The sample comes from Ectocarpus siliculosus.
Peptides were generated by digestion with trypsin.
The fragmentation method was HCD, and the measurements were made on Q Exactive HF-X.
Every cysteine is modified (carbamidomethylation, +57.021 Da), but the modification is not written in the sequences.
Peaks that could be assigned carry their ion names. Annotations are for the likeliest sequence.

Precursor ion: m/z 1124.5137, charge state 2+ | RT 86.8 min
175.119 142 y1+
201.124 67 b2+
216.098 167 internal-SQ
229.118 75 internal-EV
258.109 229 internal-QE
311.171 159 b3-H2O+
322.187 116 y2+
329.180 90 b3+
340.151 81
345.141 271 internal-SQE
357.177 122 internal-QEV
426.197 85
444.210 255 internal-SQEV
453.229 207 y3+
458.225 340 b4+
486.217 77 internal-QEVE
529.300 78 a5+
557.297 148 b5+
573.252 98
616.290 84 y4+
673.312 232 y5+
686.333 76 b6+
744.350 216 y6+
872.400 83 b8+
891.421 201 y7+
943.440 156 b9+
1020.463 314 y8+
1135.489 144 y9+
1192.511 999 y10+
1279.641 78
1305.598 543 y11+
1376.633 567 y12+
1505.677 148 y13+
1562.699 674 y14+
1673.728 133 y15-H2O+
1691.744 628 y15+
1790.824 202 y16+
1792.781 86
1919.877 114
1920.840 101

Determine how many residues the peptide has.
20 residues in total.

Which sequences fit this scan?
ISQEVEGEALGDEFAGYMFR, probability 99%

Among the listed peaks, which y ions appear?
y1, y2, y3, y4, y5, y6, y7, y8, y9, y10, y11, y12, y13, y14, y15 and y16.

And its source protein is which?
40S ribosomal protein S6 (Esi_0861_0003, D7G827), residues 32 to 51.

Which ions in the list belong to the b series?
b2, b3, b4, b5, b6, b8 and b9.